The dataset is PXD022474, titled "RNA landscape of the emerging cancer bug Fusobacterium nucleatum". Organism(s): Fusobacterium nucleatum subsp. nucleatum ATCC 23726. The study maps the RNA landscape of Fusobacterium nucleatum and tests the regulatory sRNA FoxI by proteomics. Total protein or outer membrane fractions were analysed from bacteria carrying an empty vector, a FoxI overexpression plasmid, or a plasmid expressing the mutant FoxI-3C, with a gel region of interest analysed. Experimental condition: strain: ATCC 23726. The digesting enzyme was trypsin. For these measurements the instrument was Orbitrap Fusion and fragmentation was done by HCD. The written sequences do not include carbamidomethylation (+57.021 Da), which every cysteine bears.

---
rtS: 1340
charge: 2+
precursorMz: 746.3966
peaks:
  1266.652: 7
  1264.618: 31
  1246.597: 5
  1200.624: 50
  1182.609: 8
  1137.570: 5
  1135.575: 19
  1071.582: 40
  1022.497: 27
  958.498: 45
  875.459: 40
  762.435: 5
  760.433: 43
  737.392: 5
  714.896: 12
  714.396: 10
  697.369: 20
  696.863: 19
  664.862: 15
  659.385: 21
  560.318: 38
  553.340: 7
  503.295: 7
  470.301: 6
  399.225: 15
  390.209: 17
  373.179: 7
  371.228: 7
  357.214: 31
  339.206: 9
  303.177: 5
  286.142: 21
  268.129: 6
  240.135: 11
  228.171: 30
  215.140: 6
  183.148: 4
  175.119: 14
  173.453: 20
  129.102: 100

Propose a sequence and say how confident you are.
VKELM[Oxidation]DTVGLSQR, probability 99%

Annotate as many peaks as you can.
| m/z | ion |
|---|---|
| 175.119 | y1 |
| 228.171 | b2 |
| 303.177 | y2 |
| 339.206 | b3-H2O |
| 357.214 | b3 |
| 371.228 | internal KEL |
| 390.209 | y3 |
| 470.301 | b4 |
| 503.295 | y4 |
| 553.340 | b5-CH4SO |
| 560.318 | y5 |
| 659.385 | y6 |
| 664.862 | y12-CH4SO++ |
| 696.863 | y12++ |
| 697.369 | y12++ M+1 |
| 714.396 | precursor-CH4SO++ |
| 714.896 | precursor-CH4SO++ M+1 |
| 737.392 | precursor-H2O++ |
| 760.433 | y7 |
| 875.459 | y8 |
| 958.498 | y9-CH4SO |
| 1022.497 | y9 |
| 1071.582 | y10-CH4SO |
| 1135.575 | y10 |
| 1200.624 | y11-CH4SO |
| 1264.618 | y11 |

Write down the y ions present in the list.
y1, y2, y3, y4, y5, y6, y7, y8, y9, y10, y11 and y12.

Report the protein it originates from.
ABC transporter, ATP-binding protein (oppF4, D5RBU9), residues 129 to 141.

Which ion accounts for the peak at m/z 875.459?
That peak, m/z 875.459, is y8: the last 8 residues (DTVGLSQR), charge 1+.

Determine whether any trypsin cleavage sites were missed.
After K2; 1 in total.